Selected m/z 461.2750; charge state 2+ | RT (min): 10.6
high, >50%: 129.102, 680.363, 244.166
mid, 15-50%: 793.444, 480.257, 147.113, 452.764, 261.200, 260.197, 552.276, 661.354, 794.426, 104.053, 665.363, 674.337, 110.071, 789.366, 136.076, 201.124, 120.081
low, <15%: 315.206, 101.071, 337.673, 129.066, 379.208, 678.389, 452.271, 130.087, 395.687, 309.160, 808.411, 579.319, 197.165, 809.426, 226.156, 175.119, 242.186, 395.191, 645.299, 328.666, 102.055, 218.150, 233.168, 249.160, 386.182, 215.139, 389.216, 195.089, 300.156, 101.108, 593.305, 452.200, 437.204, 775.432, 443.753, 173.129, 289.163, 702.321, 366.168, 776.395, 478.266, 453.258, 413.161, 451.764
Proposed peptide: KLTTYAPK
Estimated probability: 0.99
Modified residues: none; Calculated monoisotopic mass: 920.5331 Da; Cleavages seen: 7 of 7; Organism: Cellulophaga lytica; Observed mass: 920.535 Da
Ion assignments: a1 = 101.108, y1-H2O = 129.102, y1-NH3 = 130.087, imm Y = 136.076, y1 = 147.113, y2-H2O = 226.156, b2 = 242.186, y2 = 244.166, y3 = 315.206, int. TTY = 366.168, int. TTYA = 437.204, precursor-H2O 2+ = 452.271, precursor-NH3 2+ = 452.764, y4 = 478.266, y5 = 579.319, b6-NH3 = 661.354, b6 = 678.389, y6 = 680.363, b7 = 775.432, y7 = 793.444
Looks chimeric with: MDGHTFGR [z=2] - y1 = 175.119, y3 = 379.208, y4 = 480.257, y6 = 674.337, y7 = 789.366

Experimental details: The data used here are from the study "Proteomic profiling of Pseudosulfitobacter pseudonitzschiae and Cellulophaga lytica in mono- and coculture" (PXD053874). The study covers Cellulophaga lytica and Pseudosulfitobacter pseudonitzschiae. Sample details: material: cells from agar colonies; medium: RMAR agar (1.2% agar). Proteolytic enzyme: trypsin. The instrument in this experiment was Orbitrap Exploris 480; ions were fragmented by HCD.